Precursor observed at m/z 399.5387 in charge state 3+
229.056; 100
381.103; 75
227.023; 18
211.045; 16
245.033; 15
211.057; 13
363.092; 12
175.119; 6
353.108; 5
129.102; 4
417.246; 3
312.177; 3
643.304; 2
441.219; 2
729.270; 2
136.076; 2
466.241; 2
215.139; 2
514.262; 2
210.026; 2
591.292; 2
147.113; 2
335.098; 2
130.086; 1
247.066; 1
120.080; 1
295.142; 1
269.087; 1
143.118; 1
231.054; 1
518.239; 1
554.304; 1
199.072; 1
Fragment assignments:
- y1, 175.119
- y2, 312.177
- b5, 643.304
- y3, 441.219
- b4, 514.262
- y4, 554.304
Call: ERVEELEHR
Reliability: fairly confident, 90%
Modified residues: none | Elemental formula: C49H81N17O18 | Mass error: -0.2 ppm | Matched intensity: 5% | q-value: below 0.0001 | Protein's organism: Homo sapiens

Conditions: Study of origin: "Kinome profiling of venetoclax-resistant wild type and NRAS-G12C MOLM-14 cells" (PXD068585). Species: Homo sapiens. Conditions of this sample: strain: MOLM-14; material: cells; genotype: NRAS G12C; extract: multiplexed kinase inhibitor bead enrichment. The protein sample was treated with trypsin for digestion. Fragment spectra were generated by HCD and measured on Q Exactive HF.